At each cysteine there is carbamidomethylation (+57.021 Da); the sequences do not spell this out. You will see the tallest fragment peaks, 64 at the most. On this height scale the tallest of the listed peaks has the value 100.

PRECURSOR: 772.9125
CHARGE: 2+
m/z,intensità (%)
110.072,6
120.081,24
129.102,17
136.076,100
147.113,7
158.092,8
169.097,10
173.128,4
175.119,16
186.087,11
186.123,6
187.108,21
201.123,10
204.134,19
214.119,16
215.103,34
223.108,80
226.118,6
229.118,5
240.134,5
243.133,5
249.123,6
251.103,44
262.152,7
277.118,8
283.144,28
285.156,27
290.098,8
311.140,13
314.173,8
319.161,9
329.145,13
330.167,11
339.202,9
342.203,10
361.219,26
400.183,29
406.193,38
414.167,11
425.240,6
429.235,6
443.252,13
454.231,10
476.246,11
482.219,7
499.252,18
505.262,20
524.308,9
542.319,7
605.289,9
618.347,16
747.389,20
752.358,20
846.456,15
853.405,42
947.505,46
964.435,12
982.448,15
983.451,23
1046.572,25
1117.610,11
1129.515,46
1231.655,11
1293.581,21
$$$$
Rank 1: VDVNAVTVELVSN[Deamidated]GK
Chance of being right: 99%
Mods: deamidation on N13
Molecular formula: C66H113N17O25
Theoretical neutral mass: 1543.8094 Da
Precursor mass error: +0.7 ppm
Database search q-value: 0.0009
Precursor neutral mass: 1543.810 Da
Assigned peaks: {"947.505": "y(9)", "406.193": "y(4)", "215.103": "b(2)", "400.183": "int. DVNA", "285.156": "int. VNA", "1046.572": "y(10)", "187.108": "a(2)", "747.389": "y(7)", "505.262": "y(5)", "204.134": "y(2)", "499.252": "b(5)", "129.102": "y(1)-H2O", "618.347": "y(6)", "846.456": "y(8)", "443.252": "int. TVEL", "329.145": "int. DVN", "330.167": "int. TVE", "1117.610": "y(11)", "1231.655": "y(12)", "342.203": "int. VEL", "319.161": "y(3)", "314.173": "b(3)", "147.113": "y(1)", "429.235": "int. VTVE", "186.123": "y(2)-H2O"}

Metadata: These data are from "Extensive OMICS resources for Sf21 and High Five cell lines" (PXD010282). Species in the dataset: Spodoptera frugiperda and Trichoplusia ni. The sample: strain: Sf21; material: cells; extract: tryptic peptides, high pH reversed-phase prefractionated; method: MaxQuant Andromeda peak list, HCD FTMS. For digestion, trypsin was used. Processing: isotope clusters collapsed and converted to charge 1; other peaks left as measured.